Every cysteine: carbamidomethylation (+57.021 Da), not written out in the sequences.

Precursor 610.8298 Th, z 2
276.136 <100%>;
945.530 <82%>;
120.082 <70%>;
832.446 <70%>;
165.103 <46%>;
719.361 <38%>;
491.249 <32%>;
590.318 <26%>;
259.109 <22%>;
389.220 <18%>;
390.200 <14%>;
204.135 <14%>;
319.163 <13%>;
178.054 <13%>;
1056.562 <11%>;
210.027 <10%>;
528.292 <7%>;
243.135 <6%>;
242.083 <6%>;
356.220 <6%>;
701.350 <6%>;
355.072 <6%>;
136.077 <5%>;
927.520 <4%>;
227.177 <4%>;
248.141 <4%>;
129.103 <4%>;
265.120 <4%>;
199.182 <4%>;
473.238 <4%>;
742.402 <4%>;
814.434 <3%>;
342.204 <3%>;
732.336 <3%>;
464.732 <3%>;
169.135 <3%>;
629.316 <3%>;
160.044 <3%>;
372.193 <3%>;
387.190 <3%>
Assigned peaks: 204.14 (y2); 319.16 (y3); 390.20 (y4); 491.25 (y5); 590.32 (y6); 719.36 (y7); 832.45 (y8); 945.53 (y9); 276.14 (b2); 389.22 (b3); 129.10 (y1-H2O); 473.24 (y5-H2O); 701.35 (y7-H2O); 927.52 (y9-H2O); 1056.56 (y10-NH3); 528.29 (y10-H2O²⁺); 259.11 (b2-NH3); 372.19 (b3-NH3); 814.43 (b7-NH3); 248.14 (a2); 199.18 (internal IL-CO); 227.18 (internal IL); 243.14 (internal LE); 342.20 (internal LEV); 356.22 (internal ILE); 387.19 (internal VTAD); 120.08 (imm(F))
Match: FQILEVTADGK
Probability: 99%
Modifications: none
Chemical formula: C55H89N13O18
Calculated monoisotopic mass: 1219.6449 Da
Mass error: +0.2 ppm
Backbone bonds with an ion: 8 of 10
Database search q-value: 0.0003
Source protein: S-layer protein (KsCSTR_09970, A0A6G7GLF5)
Measured neutral mass: 1219.645 Da
Order not shown by the fragments: F1-Q2, G10-K11

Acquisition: Origin (species): Candidatus Kuenenia stuttgartensis. Sample details: run type: fraction series; strain: CSTR1; material: cell extract; extract: size exclusion fraction F4 (0.5 mL); fraction: F4. The protease here was trypsin. For these measurements the instrument was Orbitrap Fusion and fragmentation was done by HCD.